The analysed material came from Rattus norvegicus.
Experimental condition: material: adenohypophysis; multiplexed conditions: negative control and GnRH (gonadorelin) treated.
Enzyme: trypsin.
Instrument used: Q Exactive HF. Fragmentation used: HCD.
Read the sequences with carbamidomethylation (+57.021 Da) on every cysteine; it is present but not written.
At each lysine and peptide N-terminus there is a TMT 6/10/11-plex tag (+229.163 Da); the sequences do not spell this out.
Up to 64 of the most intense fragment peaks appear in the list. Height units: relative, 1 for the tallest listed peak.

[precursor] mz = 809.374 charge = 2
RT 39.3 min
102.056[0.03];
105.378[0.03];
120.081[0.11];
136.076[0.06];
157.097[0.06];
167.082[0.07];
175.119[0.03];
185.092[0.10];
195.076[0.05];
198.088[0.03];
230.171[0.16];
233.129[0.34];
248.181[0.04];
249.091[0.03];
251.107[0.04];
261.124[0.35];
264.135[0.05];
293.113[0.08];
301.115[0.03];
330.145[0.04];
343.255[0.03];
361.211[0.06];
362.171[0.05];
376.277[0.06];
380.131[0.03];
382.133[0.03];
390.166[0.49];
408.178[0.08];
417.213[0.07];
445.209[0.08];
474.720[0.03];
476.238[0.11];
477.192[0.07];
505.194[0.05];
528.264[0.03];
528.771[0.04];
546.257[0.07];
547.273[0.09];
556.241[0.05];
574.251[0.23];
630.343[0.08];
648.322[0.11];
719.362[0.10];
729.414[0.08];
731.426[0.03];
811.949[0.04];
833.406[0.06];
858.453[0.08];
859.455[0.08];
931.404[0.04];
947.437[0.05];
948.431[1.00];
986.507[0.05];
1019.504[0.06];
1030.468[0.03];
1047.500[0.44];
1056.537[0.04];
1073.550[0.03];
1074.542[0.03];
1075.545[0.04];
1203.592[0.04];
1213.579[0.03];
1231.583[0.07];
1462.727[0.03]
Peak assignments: 251.107 -> y2; 630.343 -> b4; 729.414 -> b5; 858.453 -> b6; 986.507 -> b7; 1073.550 -> b8; 380.131 -> y3-H2O; 1203.592 -> b9-NH3; 102.056 -> imm. E; 120.081 -> imm. F; 230.171 -> cleaved tag; 859.455 -> b6 13C
First choice: NATNVEQSFM[Oxidation]TM
Chance of being right: 70%
Also possible: anything else 30%